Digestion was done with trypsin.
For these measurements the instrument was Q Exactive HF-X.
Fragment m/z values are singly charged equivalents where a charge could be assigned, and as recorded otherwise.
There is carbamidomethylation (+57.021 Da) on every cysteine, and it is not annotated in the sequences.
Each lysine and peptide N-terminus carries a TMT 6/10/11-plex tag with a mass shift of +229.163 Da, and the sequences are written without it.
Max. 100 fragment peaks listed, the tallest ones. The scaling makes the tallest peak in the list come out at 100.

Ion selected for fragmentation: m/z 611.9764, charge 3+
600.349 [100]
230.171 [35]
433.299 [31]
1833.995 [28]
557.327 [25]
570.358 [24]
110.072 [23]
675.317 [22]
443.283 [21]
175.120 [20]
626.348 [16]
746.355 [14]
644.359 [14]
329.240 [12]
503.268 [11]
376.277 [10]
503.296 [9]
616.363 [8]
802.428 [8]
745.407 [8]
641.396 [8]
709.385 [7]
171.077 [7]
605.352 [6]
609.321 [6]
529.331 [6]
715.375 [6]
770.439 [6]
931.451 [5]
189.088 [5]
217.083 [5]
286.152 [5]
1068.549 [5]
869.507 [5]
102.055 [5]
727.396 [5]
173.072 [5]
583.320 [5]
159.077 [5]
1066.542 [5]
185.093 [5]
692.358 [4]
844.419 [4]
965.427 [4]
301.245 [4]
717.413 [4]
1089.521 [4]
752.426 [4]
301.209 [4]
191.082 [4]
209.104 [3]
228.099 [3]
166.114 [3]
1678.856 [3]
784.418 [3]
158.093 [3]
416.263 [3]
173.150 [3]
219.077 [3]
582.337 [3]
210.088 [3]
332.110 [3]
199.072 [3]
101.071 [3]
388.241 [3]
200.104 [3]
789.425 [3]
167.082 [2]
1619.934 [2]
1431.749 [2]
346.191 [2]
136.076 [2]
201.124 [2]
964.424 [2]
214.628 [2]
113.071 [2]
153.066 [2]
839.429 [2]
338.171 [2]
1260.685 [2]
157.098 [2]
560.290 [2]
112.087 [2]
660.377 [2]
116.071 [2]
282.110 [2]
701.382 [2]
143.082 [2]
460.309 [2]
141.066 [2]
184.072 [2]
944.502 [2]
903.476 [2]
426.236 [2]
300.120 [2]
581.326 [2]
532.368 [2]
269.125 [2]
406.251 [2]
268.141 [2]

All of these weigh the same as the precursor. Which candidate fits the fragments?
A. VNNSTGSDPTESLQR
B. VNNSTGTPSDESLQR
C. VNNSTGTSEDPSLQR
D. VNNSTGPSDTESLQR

It's C: VNNSTGTSEDPSLQR. b and y ions with a match: 10 for A, 12 for B, 15 for C and 10 for D.

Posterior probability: 99%
Ions assigned:
ion	m/z
Q immonium	101.071
E immonium	102.055
R-NH3 immonium	112.087
int(TG-H2O)	141.066
int(PS-CO)	157.098
y1-NH3	158.093
int(TG)	159.077
int(PS-H2O)	167.082
int(ST-H2O)	171.077
y1	175.120
int(PS)	185.093
int(ST)	189.088
int(SE-H2O)	199.072
int(SL)	201.124
int(SE)	217.083
whole tag	230.171
int(DPS-H2O)	282.110
y2-NH3	286.152
int(DPS)	300.120
a1	301.245
b1	329.240
int(SED)	332.110
y3	416.263
int(PSLQ)	426.236
b2	443.283
y4	503.296
a3	529.331
b3	557.327
y5-H2O	582.337
y5-NH3	583.320
y5	600.349
a4	616.363
b4-H2O	626.348
b4	644.359
y6	715.375
a5	717.413
b5-H2O	727.396
b5	745.407
b6-H2O	784.418
b6	802.428
y7	844.419
b7	903.476
y8	931.451
y10	1089.521